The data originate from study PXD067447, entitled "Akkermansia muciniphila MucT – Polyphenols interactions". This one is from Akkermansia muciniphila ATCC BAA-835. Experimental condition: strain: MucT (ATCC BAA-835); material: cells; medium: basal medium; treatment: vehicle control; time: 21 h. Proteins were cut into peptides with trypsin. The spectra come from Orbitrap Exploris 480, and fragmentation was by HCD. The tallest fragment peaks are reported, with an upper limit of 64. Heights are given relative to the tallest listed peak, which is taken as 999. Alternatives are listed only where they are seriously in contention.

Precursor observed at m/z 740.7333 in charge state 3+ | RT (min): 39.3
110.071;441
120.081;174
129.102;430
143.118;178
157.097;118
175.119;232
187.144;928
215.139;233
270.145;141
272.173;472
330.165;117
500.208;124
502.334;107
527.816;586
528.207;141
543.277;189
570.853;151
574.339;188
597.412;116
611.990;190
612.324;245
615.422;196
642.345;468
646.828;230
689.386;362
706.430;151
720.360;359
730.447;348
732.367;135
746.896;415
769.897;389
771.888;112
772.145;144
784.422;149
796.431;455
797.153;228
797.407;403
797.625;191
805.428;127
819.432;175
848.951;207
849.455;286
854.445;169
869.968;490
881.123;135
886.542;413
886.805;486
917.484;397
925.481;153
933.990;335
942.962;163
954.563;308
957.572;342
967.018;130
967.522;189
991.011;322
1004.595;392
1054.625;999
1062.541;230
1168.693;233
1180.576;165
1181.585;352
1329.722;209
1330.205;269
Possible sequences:
  SSIVHELLELYRNPPAEPR | 90%
Chemical formula: C99H158N28O30; Calculated mass: 2219.1699 Da; Mass error: +3.7 ppm; Matched intensity: 15%; Bonds covered: 6 of 18; Source protein: UDP-galactopyranose mutase (Amuc_1072, B2UR13); Protein's organism: Akkermansia muciniphila
Assignments:
mz,ion
110.071,imm(H)
175.119,y1
270.145,b3-18
272.173,y2
784.422,y13(2+)
848.951,y14(2+)
849.455,y14(2+)+i
917.484,y15(2+)
967.018,y16(2+)
967.522,y16(2+)+i
Another precursor seems to contribute: TIDELKKLNLPAGVDITIRI/3 at m/z 741.44, with b2 215.139, b3 330.165, y4 502.334, y5 615.422, y6 730.447, y9 957.572, y10 1054.625, b10 1168.693